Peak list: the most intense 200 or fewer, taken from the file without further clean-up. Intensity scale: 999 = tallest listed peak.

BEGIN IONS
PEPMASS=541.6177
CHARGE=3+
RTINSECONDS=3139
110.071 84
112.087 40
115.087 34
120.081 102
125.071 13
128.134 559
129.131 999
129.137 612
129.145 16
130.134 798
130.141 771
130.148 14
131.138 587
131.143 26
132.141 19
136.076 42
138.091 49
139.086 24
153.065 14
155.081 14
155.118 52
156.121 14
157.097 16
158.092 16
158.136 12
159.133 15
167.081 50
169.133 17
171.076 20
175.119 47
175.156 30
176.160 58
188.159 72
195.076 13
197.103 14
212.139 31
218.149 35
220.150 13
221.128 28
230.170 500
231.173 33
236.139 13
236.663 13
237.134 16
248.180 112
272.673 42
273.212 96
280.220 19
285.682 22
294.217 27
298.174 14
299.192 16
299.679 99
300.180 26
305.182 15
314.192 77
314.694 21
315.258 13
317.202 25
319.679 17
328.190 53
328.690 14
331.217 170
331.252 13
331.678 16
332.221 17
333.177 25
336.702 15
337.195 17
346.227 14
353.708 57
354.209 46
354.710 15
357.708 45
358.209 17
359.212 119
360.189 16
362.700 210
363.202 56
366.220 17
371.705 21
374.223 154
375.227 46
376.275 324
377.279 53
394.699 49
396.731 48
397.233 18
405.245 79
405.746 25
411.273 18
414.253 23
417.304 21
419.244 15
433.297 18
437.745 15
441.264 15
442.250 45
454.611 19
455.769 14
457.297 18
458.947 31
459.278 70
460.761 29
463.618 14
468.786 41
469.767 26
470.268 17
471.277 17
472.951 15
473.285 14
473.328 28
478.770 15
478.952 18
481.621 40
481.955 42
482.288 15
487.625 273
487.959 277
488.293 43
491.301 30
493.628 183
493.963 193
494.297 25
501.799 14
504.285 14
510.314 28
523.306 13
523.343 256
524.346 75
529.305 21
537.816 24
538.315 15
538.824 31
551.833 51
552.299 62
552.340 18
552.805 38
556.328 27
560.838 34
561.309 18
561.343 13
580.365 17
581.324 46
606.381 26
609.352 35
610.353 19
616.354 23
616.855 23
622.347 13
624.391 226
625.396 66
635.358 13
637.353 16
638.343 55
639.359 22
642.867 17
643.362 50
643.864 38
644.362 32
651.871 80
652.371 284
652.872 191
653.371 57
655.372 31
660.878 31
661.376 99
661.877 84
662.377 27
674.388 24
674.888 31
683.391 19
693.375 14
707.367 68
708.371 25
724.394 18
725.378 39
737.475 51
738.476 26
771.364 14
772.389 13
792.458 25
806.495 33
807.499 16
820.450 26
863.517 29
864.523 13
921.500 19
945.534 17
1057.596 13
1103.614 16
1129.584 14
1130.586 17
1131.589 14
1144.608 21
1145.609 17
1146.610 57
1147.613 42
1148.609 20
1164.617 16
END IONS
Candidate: (tmt)-EM(ox)RGS(ph)ITFK(tmt)
How sure: very strong, 99%
Competing matches: none
Formula: C62[13C]8H118N15[15N]2O22PS
Explained intensity: 51%
Backbone bonds with an ion: 7 of 8
Organism: Homo sapiens
Peak identities: 112.087 immonium R-NH3; 120.081 immonium F; 128.134 reporter ion; 129.131 reporter ion; 129.137 reporter ion; 129.145 reporter ion; 130.134 reporter ion; 130.141 reporter ion; 130.148 reporter ion; 131.138 reporter ion; 131.143 reporter ion; 132.141 reporter ion 13C; 230.170 whole tag; 231.173 whole tag 13C; 331.217 a1; 331.678 b3++; 332.221 a1 13C; 359.212 b1; 360.189 b4++; 376.275 y1; 377.279 y1 13C; 394.699 b5-H3PO4++; 442.250 b2-CH4SO; 510.314 y7-H3PO4++; 523.343 y2; 524.346 y2 13C; 606.381 y3-H2O; 624.391 y3; 625.396 y3 13C; 655.372 b4-CH4SO; 737.475 y4; 738.476 y4 13C; 806.495 y5-H3PO4; 807.499 y5-H3PO4 13C; 863.517 y6-H3PO4; 864.523 y6-H3PO4 13C

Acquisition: Material from Homo sapiens was analysed. The protease used was trypsin. Spectra from Q Exactive.